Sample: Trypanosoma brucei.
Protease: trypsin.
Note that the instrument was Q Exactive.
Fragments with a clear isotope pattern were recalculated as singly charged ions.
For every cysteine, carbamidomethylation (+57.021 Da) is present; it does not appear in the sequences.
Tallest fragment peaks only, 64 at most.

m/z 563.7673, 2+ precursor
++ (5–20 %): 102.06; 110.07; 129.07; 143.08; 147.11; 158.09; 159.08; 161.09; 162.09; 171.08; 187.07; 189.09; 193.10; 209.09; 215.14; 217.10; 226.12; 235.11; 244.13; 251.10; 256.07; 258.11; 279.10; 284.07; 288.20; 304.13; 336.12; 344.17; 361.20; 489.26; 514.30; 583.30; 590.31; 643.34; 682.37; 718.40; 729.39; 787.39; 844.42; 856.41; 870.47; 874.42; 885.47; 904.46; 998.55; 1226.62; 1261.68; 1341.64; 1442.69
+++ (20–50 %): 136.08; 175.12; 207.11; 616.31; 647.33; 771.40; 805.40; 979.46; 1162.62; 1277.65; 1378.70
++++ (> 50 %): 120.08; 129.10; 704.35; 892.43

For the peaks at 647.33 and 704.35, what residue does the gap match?
Gap of 57.02 observed, consistent with residue mass 57.02 for glycine (G).

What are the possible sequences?
FSSTGGTQWR - secure

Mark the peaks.
120.08  F immonium
158.09  y(1)-NH3
159.08  int TG
161.09  int ST-CO
171.08  int ST-H2O
175.12  y(1)
189.09  int ST
207.11  a(2)
217.10  b(2)-H2O
235.11  b(2)
304.13  b(3)-H2O
344.17  y(2)-NH3
361.20  y(2)
590.31  y(4)
647.33  y(5)
704.35  y(6)
787.39  y(7)-H2O
805.40  y(7)
874.42  y(8)-H2O
892.43  y(8)
979.46  y(9)

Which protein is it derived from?
U-box domain-containing protein (Tb03.25B21.20, Q57XK6), residues 261 to 270.

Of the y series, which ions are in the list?
y1, y2, y4, y5, y6, y7, y8 and y9.

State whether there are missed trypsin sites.
No missed sites.

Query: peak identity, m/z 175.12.
Ion: y(1). m/z: 175.12. Corresponds to the last residue (R), charge 1+.